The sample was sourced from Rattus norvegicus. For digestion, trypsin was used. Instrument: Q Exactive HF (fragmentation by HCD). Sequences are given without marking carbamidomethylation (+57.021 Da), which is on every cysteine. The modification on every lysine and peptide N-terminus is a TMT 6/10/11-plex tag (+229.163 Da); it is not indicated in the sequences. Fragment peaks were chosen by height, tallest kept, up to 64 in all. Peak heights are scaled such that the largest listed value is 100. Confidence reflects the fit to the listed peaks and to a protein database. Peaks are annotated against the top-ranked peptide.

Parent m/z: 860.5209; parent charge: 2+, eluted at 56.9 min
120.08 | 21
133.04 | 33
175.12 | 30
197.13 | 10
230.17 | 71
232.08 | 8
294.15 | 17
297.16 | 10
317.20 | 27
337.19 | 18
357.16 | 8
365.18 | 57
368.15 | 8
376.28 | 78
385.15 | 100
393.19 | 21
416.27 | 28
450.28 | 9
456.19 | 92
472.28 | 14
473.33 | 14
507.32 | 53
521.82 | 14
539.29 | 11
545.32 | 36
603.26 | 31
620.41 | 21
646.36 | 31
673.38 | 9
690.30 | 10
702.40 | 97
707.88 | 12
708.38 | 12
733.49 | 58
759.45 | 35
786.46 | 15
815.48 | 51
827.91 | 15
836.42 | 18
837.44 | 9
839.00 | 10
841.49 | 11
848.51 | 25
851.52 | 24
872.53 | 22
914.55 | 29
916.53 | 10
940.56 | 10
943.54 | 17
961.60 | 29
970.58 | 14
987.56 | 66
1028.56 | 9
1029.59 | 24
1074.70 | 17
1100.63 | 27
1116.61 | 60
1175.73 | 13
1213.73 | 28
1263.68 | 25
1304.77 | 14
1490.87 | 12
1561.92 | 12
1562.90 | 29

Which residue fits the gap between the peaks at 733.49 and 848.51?
The residue mass of aspartate (D) is 115.03, which matches the gap of 115.02.

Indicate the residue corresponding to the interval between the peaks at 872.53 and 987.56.
The distance between the peaks is 115.03, which fits the residue mass of aspartate (D), 115.03.

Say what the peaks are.
376.28 -> y1, 507.32 -> y2, 620.41 -> y3, 733.49 -> y4, 848.51 -> y5, 961.60 -> y6, 1175.73 -> y8, 1304.77 -> y9, 317.20 -> b1, 416.27 -> b2, 545.32 -> b3, 646.36 -> b4, 759.45 -> b5, 872.53 -> b6, 987.56 -> b7, 1100.63 -> b8, 1213.73 -> b9, 851.52 -> p-H2O^2+, 230.17 -> whole tag

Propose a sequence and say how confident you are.
SVETLLDLIMK (99%)

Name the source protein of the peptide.
Ras-related protein Rab-27B (Rab27b, Q99P74), residues 173 to 183.

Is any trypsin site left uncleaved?
None were missed.

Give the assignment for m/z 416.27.
The signal at m/z 416.27 corresponds to b2, namely the first 2 residues (SV), charge 1+.